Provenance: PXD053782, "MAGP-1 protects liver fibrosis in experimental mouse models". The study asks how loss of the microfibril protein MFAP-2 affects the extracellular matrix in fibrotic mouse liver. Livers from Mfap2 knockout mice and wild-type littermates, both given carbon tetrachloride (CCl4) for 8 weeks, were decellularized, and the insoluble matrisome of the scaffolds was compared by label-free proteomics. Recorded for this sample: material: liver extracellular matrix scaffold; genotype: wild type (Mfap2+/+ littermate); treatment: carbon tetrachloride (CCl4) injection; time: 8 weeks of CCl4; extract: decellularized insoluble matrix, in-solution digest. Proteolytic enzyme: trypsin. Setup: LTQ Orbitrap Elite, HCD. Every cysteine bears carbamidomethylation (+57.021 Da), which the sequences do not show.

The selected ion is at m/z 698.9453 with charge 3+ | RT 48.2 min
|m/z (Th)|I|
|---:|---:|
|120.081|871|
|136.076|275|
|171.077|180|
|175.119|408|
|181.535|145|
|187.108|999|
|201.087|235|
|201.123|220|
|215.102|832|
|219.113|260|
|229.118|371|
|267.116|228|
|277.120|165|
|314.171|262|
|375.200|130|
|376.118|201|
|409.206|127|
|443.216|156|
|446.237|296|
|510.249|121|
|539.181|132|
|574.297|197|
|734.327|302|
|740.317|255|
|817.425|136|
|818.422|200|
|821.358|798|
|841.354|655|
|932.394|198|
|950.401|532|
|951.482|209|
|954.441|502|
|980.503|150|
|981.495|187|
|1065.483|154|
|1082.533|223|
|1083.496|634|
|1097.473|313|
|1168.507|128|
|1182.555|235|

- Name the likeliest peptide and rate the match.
    YMEDMEQAFESCQAAER - high

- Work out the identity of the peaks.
  120.081: imm. F
821.358: y7
950.401: y8
175.119: y1
1097.473: y9
734.327: y6
446.237: y4
136.076: imm. Y
267.116: a2
376.118: int(MED)
932.394: y8-H2O
574.297: y5
539.181: b4
375.200: y3
1168.507: y10
Probably co-isolated: DVVELTDDTFDK, 2+, precursor 698.83. Ions: b2 215.102, b3 314.171, y3 409.206, b4 443.216, y7 841.354, y8 954.441, y10 1182.555